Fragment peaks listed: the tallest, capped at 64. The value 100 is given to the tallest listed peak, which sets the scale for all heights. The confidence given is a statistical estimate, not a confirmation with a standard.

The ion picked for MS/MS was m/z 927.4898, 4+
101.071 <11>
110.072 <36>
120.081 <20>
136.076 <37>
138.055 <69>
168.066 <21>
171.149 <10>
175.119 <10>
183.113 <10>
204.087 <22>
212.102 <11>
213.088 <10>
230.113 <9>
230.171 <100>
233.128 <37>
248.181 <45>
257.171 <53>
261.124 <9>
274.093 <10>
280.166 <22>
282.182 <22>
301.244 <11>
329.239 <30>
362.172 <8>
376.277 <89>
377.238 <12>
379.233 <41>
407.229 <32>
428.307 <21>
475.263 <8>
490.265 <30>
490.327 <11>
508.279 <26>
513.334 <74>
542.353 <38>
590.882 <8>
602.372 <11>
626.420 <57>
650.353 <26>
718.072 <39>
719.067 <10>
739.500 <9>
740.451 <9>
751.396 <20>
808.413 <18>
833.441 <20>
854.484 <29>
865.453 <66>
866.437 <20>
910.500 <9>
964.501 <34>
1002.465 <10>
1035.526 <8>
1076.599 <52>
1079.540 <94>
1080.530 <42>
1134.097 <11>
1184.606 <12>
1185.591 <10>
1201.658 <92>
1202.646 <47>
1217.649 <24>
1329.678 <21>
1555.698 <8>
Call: (tmt)-FLC(cam)TGGVDPYTDPNTC(cam)K(tmt)GDSGGPLIIHK(tmt), confident, 99%
Elemental formula: C155[13C]12H263N38[15N]3O49S2; Calculated mass: 3705.9103 Da; Mass error: +5.3 ppm
Matched peaks: immonium H = 110.072 | immonium F = 120.081 | immonium Y = 136.076 | int PN = 212.102 | int DP = 213.088 | tag ion = 230.171 | int PY-CO = 233.128 | y_2++ = 257.171 | int PY = 261.124 | int PYT = 362.172 | y_1 = 376.277 | b_1 = 377.238 | b_2 = 490.327 | y_2 = 513.334 | y_3 = 626.420 | b_3 = 650.353 | y_16+++ = 718.072 | y_4 = 739.500 | b_4 = 751.396 | b_5 = 808.413 | b_6 = 865.453 | b_7 = 964.501 | y_16++ = 1076.599 | b_8 = 1079.540 | y_17++ = 1134.097

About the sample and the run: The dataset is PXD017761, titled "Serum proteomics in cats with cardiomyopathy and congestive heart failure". Organism: Felis catus. Sample details: material: serum. The sample was digested using trypsin. Mass spectrometer used: Q Exactive.